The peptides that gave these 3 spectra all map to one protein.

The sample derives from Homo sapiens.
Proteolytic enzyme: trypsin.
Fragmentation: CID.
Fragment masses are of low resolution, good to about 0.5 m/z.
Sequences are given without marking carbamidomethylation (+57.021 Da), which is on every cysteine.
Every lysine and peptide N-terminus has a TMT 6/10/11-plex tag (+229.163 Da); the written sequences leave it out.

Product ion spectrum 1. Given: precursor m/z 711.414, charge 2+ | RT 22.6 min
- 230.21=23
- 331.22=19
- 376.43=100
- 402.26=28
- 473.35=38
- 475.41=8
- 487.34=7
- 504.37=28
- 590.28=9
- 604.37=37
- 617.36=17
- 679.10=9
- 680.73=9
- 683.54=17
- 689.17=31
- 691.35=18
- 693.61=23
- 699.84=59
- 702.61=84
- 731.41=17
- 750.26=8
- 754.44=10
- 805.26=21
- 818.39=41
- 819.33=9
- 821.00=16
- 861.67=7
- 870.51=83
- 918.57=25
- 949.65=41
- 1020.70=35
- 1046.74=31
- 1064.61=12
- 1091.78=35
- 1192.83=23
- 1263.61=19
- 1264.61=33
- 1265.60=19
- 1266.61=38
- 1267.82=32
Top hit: TAAMSNLQK
Est. probability: 0.99
Fragment ions: 376.43 = y(1)+, 504.37 = y(2)+, 617.36 = y(3)+, 731.41 = y(4)+, 818.39 = y(5)+, 949.65 = y(6)+, 475.41 = y(6)++, 1020.70 = y(7)+, 1091.78 = y(8)+, 331.22 = b(1)+, 402.26 = b(2)+, 473.35 = b(3)+, 604.37 = b(4)+, 691.35 = b(5)+, 805.26 = b(6)+, 918.57 = b(7)+, 1046.74 = b(8)+, 487.34 = y(2)-NH3+, 702.61 = precursor-H2O++, 819.33 = y(5)+ iso1

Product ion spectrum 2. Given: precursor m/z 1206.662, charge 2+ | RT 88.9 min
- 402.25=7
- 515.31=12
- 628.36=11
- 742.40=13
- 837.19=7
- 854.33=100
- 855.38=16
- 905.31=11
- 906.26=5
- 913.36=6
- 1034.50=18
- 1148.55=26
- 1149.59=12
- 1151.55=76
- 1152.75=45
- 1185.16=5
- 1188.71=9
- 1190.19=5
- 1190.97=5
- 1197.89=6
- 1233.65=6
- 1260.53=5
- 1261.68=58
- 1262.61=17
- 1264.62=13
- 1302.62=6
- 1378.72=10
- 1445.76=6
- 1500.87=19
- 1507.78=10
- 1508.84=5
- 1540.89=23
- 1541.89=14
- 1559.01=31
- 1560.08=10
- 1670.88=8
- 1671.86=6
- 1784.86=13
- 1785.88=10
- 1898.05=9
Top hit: TALLNYENLPSLPPVWEAR
Est. probability: 0.99
Fragment ions: 854.33 = y(7)+, 1151.55 = y(10)+, 1264.62 = y(11)+, 1378.72 = y(12)+, 1507.78 = y(13)+, 1670.88 = y(14)+, 1784.86 = y(15)+, 1898.05 = y(16)+, 402.25 = b(2)+, 515.31 = b(3)+, 628.36 = b(4)+, 742.40 = b(5)+, 905.31 = b(6)+, 1034.50 = b(7)+, 1148.55 = b(8)+, 1261.68 = b(9)+, 1445.76 = b(11)+, 1540.89 = b(12)-H2O+, 1233.65 = a(9)+, 855.38 = y(7)+ iso1, 906.26 = b(6)+ iso1, 1149.59 = b(8)+ iso1, 1152.75 = y(10)+ iso1, 1262.61 = b(9)+ iso1, 1508.84 = y(13)+ iso1, 1541.89 = b(12)-H2O+ iso1, 1671.86 = y(14)+ iso1, 1785.88 = y(15)+ iso1

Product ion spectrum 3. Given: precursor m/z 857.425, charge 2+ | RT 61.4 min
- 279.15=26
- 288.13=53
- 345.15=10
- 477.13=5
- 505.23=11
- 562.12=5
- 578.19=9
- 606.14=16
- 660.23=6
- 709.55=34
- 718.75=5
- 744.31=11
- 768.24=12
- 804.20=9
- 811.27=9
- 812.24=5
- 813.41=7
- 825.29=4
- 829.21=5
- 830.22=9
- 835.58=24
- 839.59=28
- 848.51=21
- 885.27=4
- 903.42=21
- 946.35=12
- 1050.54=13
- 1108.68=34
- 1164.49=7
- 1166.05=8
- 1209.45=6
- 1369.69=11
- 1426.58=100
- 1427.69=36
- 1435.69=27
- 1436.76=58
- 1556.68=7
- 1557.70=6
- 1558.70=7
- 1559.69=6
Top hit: DCTPTVFNFDIR
Est. probability: 0.99
Fragment ions: 288.13 = y(2)+, 811.27 = y(6)+, 1108.68 = y(9)+, 1209.45 = y(10)+, 1369.69 = y(11)+, 345.15 = b(1)+, 505.23 = b(2)+, 606.14 = b(3)+, 804.20 = b(5)+, 903.42 = b(6)+, 1050.54 = b(7)+, 1164.49 = b(8)+, 1426.58 = b(10)+, 885.27 = b(6)-H2O+, 477.13 = a(2)+, 578.19 = a(3)+, 848.51 = precursor-H2O++, 812.24 = y(6)+ iso1, 1427.69 = b(10)+ iso1

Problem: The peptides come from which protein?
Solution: Fibroblast growth factor receptor substrate 2 (FRS2, Q8WU20).

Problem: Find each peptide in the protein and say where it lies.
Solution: TALLNYENLPSLPPVWEAR (344-362), DCTPTVFNFDIR (414-425), TAAMSNLQK (479-487).

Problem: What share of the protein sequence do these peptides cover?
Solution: Covered residues: 40/508 (8%).